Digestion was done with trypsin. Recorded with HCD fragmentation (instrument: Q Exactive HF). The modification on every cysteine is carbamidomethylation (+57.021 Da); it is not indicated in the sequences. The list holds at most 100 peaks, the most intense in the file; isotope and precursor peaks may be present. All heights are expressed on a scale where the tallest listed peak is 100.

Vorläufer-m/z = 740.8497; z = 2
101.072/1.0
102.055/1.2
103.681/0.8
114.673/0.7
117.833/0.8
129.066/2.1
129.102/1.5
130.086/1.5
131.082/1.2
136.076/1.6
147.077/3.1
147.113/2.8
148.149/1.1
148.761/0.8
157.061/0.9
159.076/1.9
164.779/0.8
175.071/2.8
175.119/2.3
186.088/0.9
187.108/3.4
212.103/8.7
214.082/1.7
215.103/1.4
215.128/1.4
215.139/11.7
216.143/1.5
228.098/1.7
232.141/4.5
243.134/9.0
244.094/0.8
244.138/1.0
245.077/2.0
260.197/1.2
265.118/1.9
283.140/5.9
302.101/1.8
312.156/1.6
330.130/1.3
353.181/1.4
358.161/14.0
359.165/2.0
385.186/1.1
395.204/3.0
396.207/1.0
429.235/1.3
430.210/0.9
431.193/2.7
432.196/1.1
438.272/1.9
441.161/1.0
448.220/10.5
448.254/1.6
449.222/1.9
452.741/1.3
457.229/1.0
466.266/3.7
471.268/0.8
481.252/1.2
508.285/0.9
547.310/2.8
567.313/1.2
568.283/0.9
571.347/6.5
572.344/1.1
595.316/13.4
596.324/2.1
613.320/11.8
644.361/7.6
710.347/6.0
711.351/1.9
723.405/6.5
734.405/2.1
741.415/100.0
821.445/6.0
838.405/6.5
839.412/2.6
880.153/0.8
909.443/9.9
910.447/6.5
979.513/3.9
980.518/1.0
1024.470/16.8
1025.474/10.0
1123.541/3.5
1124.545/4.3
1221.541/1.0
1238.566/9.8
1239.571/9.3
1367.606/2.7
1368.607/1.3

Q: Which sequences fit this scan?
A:
1. IEDVDAQDSLYGR 99%

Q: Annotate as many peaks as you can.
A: 175.119 is y(1); 232.141 is y(2); 395.204 is y(3); 508.285 is y(4); 595.316 is y(5); 710.347 is y(6); 838.405 is y(7); 909.443 is y(8); 1024.470 is y(9); 1123.541 is y(10); 1238.566 is y(11); 1367.606 is y(12); 243.134 is b(2); 358.161 is b(3); 457.229 is b(4); 1221.541 is y(11)-NH3; 215.139 is a(2); 429.235 is a(4); 187.108 is int DV-CO; 215.103 is int DV; 244.094 is int QD; 245.077 is int ED; 330.130 is int DVD; 101.072 is Imm-Q; 102.055 is Imm-E; 136.076 is Imm-Y; 216.143 is a(2) isotope; 244.138 is b(2) isotope; 359.165 is b(3) isotope; 396.207 is y(3) isotope; 596.324 is y(5) isotope; 711.351 is y(6) isotope; 839.412 is y(7) isotope; 910.447 is y(8) isotope; 1025.474 is y(9) isotope; 1124.545 is y(10) isotope; 1239.571 is y(11) isotope; 1368.607 is y(12) isotope

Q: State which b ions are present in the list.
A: b2, b3 and b4.

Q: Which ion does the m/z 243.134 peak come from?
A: mz=243.134; ion=b(2); description=the first 2 residues (IE), charge 1+

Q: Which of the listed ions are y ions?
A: y1, y2, y3, y4, y5, y6, y7, y8, y9, y10, y11 and y12.